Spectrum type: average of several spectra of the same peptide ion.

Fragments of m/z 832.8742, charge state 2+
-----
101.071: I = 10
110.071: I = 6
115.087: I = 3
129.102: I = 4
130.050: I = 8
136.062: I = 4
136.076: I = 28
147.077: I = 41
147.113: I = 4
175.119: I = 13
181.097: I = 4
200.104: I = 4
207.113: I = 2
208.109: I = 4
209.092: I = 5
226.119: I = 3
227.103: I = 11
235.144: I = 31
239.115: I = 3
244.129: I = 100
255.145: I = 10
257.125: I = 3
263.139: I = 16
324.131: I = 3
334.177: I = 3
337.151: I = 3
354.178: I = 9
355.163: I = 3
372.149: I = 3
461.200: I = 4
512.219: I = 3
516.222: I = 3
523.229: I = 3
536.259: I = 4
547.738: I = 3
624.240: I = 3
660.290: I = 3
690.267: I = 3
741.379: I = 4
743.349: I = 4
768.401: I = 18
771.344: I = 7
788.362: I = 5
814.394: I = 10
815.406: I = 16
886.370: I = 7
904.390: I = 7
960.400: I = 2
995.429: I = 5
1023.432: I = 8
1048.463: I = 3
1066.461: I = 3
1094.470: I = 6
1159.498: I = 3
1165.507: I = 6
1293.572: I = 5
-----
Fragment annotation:
147.077,y(1)
244.129,y(2)
263.139,b(2)
334.177,b(3)
771.344,b(7)
886.370,b(8)
1023.432,b(9)
512.219,b(9)²⁺
1094.470,b(10)
547.738,b(10)²⁺
1165.507,b(11)
1293.572,b(12)
130.050,y(1)-NH3
226.119,y(2)-H2O
227.103,y(2)-NH3
354.178,y(3)-H2O
355.163,y(3)-NH3
235.144,a(2)
743.349,a(7)
995.429,a(9)
1066.461,a(10)
200.104,internal AQ
257.125,internal QQ
324.131,internal N(deam)HA
372.149,internal AGNE
101.071,imm(Q)
110.071,imm(H)
136.076,imm(Y)
Best hit: VYAGNEHN(deam)HAAQQPQ (prob. 85%); VYAGN(deam)EHNHAAQQPQ (prob. 10%)
Chemical formula: C70H101N23O25
Monoisotopic mass: 1663.7339 Da
Intensity explained: 69%
Cleavages seen: 10 of 14
Order not shown by the fragments: V1-Y2, G4-H7

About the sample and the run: Sample organism: Escherichia coli. Which fragmentation method? HCD.